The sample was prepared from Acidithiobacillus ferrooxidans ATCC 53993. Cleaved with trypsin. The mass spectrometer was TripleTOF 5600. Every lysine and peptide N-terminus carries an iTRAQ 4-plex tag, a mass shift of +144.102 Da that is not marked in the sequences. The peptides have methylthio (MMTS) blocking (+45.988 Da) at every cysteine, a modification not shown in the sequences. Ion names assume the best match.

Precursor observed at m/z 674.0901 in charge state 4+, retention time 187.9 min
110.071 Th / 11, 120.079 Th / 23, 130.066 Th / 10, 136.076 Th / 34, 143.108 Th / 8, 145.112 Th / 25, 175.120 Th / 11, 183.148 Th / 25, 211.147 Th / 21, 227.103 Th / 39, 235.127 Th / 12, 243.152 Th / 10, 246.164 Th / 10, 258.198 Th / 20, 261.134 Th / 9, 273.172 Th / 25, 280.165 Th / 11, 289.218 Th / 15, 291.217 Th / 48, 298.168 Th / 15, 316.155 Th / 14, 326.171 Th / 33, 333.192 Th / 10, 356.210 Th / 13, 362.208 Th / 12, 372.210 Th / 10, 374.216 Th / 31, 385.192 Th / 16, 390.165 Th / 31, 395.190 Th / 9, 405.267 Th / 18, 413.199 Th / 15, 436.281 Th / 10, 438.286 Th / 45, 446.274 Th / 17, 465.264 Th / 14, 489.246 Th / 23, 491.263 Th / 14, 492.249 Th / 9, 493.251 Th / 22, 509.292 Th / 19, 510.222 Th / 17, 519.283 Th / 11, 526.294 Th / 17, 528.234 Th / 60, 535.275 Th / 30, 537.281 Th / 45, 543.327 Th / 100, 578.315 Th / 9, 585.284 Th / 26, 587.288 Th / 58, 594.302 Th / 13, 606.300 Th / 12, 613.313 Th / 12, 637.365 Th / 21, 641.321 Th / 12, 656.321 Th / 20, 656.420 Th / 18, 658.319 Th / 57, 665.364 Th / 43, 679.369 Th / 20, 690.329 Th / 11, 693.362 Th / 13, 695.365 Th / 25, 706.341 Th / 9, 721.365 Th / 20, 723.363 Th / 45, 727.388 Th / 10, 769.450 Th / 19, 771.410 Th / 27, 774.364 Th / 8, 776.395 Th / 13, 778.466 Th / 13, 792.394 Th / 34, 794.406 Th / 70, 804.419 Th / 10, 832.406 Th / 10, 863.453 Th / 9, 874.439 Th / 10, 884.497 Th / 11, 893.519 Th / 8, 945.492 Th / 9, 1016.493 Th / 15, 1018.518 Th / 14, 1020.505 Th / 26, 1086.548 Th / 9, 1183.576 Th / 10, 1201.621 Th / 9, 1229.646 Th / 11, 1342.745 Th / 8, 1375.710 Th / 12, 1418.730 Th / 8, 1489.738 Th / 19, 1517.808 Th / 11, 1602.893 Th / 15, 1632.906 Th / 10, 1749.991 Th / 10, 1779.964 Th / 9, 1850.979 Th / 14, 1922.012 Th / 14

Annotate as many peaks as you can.
mz,ion
120.079,imm(F)
136.076,imm(Y)
145.112,tag ion
273.172,b1
291.217,y1
316.155,internal LDS
326.171,internal PLD
356.210,b2-H2O
374.216,b2
438.286,y2
491.263,y7-H2O^2
509.292,a3
519.283,b3-H2O
528.234,internal PLDSD
535.275,y8-NH3^2
537.281,b3
587.288,y3
641.321,internal PLDSDI
658.319,y4
695.365,a4
706.341,b4-NH3
723.363,b4
771.410,y5
776.395,b5-H2O
794.406,b5
874.439,b6-NH3
884.497,y6
1020.505,b7
1086.548,y8
1183.576,b8

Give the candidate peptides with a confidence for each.
QTYWAPEYVPLDSDILACFK - 99%